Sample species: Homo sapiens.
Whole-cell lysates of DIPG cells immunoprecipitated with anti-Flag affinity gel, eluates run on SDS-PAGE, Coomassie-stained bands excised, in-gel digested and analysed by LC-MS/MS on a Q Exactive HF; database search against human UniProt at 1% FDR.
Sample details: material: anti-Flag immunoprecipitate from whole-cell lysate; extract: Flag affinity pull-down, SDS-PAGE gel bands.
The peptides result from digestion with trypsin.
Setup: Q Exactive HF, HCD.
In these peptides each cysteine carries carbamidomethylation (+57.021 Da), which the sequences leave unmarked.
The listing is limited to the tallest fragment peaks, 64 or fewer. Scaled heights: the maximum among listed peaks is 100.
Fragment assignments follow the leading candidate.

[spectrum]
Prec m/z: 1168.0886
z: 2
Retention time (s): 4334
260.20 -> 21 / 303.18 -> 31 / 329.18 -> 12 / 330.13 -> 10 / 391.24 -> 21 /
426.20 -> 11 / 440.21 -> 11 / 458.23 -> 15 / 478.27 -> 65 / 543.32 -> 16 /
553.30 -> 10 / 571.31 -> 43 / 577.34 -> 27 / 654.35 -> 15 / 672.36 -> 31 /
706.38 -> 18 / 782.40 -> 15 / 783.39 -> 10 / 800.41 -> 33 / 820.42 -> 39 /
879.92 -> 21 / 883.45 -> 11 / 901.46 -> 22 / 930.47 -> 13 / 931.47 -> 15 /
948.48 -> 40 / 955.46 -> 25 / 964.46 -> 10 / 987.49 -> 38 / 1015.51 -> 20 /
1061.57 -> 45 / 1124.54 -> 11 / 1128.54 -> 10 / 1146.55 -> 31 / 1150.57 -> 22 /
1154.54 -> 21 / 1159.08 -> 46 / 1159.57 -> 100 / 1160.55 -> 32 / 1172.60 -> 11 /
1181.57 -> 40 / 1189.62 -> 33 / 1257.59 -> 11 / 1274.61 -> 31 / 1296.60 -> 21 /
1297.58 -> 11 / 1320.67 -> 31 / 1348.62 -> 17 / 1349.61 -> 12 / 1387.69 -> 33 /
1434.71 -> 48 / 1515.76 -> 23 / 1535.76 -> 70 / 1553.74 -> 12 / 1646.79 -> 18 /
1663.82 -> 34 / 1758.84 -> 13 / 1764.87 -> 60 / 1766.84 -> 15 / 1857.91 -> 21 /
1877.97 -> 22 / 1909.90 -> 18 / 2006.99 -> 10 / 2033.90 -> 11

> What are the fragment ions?
y2 +LK = 260.20, y3 +M = 391.24, y4 +S = 478.27, y5 +V = 577.34, y6 +E = 706.38, y7 +N = 820.42, y8 +Q = 948.48, y9 +L = 1061.57, y10 +Q = 1189.62, y11 +M = 1320.67, y12 +N = 1434.71, y13 +T = 1535.76, y14 +Q = 1663.82, y15 +T = 1764.87, y17 +EL = 2006.99, b3 +KAE = 329.18, b4 +E = 458.23, b5 +L = 571.31, b6 +T = 672.36, b7 +Q = 800.41, b8 +T = 901.46, b9 +N = 1015.51, b10 +M = 1146.55, b11 +Q = 1274.61, b12 +L = 1387.69, b13 +Q = 1515.76, b15 +NE = 1758.84, b15^2 = 879.92, b16 +V = 1857.91, y8-H2O = 930.47, y8-NH3 = 931.47, y10-NH3 = 1172.60, y14-NH3 = 1646.79, b4-H2O = 440.21, b5-H2O = 553.30, b6-H2O = 654.35, b7-H2O = 782.40, b7-NH3 = 783.39, b8-H2O = 883.45, b10-H2O = 1128.54, b11-NH3 = 1257.59, b17-NH3^2 = 964.46, a5 = 543.32, p-H2O^2 = 1159.08, p-NH3^2 = 1159.57, int AEE = 330.13

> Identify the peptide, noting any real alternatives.
KAEELTQTNMQLQNEVSMLK - very high